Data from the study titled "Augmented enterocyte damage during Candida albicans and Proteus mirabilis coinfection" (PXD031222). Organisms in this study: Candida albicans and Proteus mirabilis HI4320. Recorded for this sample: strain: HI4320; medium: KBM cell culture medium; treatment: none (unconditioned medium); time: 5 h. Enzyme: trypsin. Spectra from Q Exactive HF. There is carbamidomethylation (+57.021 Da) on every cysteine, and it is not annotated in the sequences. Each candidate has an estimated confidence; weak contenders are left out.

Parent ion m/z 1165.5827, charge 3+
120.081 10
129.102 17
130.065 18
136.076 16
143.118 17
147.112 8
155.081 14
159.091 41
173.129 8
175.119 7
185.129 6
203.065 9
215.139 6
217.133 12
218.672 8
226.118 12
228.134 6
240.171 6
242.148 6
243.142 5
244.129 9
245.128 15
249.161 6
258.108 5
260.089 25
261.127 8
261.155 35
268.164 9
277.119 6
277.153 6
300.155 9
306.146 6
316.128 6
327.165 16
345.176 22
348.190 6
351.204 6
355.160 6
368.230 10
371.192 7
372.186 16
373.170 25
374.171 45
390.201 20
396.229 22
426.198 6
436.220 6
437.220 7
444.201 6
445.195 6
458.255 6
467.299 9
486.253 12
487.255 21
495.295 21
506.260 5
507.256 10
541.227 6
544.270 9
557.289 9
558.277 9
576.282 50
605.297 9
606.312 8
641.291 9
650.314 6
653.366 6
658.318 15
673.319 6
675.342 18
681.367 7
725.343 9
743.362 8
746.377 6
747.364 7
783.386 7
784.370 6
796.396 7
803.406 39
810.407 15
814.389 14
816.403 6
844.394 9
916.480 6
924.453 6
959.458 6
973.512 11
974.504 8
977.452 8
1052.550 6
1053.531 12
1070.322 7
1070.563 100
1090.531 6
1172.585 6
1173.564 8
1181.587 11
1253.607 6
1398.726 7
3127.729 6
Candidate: SN[+0.9840]GIIADAAYLYPFELGNWSLQPGIGAVWENK
Assignment confidence: 0.95
Mods: deamidation on N2 | Elemental formula: C163H236N38O48 | Bond coverage: 21 of 31 | From protein: MltA-interacting protein (mipA, B4EXT9) | Protein positions: 138-169 | Species: Proteus mirabilis | Measured neutral mass: 3493.726 Da
Ion assignments: 1070.563 is y10+; 576.282 is y4+; 374.171 is internal PFE; 159.091 is Imm-W; 803.406 is y7+; 261.155 is y2+; 260.089 is b3+; 373.170 is b4+; 345.176 is a4+; 487.255 is y9++; 390.201 is y3+; 675.342 is y5+; 129.102 is y1-H2O+; 372.186 is y3-H2O+; 136.076 is Imm-Y; 245.128 is internal PF; 658.318 is y5-NH3+; 155.081 is internal PG; 814.389 is b9+; 486.253 is b5+; 217.133 is internal PF-CO; 226.118 is internal QP; 1053.531 is y10-NH3+; 973.512 is y9+; 1181.587 is y11-NH3+; 120.081 is Imm-F; 725.343 is b8-H2O+; 244.129 is y2-NH3+; 544.270 is internal PFELG; 557.289 is b6+; 300.155 is internal IAD; 268.164 is internal PGI; 203.065 is b2+; 743.362 is b8+; 977.452 is b10+; 147.112 is y1+; 796.396 is b9-H2O+; 371.192 is internal IADA; 1398.726 is y13+; 242.148 is internal LQ; 959.458 is b10-H2O+; 1253.607 is b12+; 316.128 is internal WE; 348.190 is internal AYL; 306.146 is internal AAY; 277.153 is internal YL; 916.480 is y8+; 746.377 is y6+; 228.134 is internal GIG; 1090.531 is b11+; 458.255 is a5+; 185.129 is internal IA; 1052.550 is y10-H2O+; 355.160 is b4-H2O+; 277.119 is internal FE; 258.108 is internal ADA; 243.142 is y2-H2O+